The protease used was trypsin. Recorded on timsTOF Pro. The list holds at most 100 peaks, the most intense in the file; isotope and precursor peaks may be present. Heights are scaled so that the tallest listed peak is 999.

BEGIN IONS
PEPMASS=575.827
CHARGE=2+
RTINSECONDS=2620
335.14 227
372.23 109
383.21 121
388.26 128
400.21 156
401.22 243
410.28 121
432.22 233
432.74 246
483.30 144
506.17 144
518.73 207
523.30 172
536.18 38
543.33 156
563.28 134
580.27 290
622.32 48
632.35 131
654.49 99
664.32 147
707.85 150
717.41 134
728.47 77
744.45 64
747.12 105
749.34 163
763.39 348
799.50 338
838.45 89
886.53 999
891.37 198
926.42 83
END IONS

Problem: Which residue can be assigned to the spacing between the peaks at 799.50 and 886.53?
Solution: Difference 87.03, in line with serine (S) (residue mass 87.03).

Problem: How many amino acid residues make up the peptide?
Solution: It contains 10 residues.

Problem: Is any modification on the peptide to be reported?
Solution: No modification to report.

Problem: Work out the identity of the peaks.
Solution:
886.53 → y8
763.39 → b7
799.50 → y7
664.32 → b6
388.26 → y3
728.47 → y6

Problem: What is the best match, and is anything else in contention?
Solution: TYSAQLVLQK - secure, 99%

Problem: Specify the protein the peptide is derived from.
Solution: N-succinylornithine carbamoyltransferase (argF', A0A1M5MEM3), residues 310 to 319.

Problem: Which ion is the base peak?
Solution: Assignment for m/z 886.53: y8, i.e. the last 8 residues (SAQLVLQK), charge 1+.